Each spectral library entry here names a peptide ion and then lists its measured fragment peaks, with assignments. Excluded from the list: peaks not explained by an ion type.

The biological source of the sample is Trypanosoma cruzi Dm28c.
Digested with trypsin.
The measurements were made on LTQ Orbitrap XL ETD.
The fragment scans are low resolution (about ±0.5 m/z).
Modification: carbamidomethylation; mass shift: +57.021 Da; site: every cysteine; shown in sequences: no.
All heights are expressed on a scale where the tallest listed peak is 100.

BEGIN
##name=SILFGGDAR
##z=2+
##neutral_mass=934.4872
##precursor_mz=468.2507
       m/z   Relative        ion
    173.07         34         a2
    201.06         36         b2
    246.16         12         y2
    314.18         38         b3
    361.17          6         y3
    368.24         47      y7^2+
    418.26         18         y4
    475.23         65         y5
    476.30          9    y5 iso1
    518.29          9         b5
    622.30         95         y6
    623.32         16    y6 iso1
    690.37          6         b7
    735.38        100         y7
    736.35         28    y7 iso1
END
Est. probability: 0.99

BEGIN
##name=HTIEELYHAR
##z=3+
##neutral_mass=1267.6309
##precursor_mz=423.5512
       m/z   Relative        ion
    157.07         29      y1-18
    175.14         22         y1
    239.12         20         b2
    246.15         23         y2
    330.25         37      y5^2+
    365.30         29      y3-18
    383.23        100         y3
    384.29         28    y3 iso1
    395.05         51      y6^2+
    512.40         18      b8^2+
    516.00         24      y8^2+
    546.26         65         y4
    547.29         23    y4 iso1
    566.38         37      y9^2+
    610.26         26         b5
END
Est. probability: 0.99

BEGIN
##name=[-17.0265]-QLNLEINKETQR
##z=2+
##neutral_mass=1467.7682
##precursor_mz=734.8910
       m/z   Relative        ion
    339.10         68         b3
    404.16         27         y3
    424.19         28         a4
    444.89          9      y7^2+
    452.21         34         b4
    453.23          7    b4 iso1
    509.28          6      y8^2+
    533.21         39         y4
    534.32          9    y4 iso1
    564.29         11      b5-17
    581.22         23         b5
    582.27          7    b5 iso1
    622.91         12     y10^2+
    661.31         31         y5
    662.40         15    y5 iso1
    694.34          6         b6
    758.32         24      y6-17
    759.30          8 y6-17 iso1
    775.34        100         y6
    776.32         34    y6 iso1
    871.43         12      y7-17
    872.40          7 y7-17 iso1
    888.44         81         y7
    889.39         36    y7 iso1
    999.41          7      y8-18
   1017.42         33         y8
   1018.45         21    y8 iso1
   1065.53         11         b9
END
Est. probability: 0.99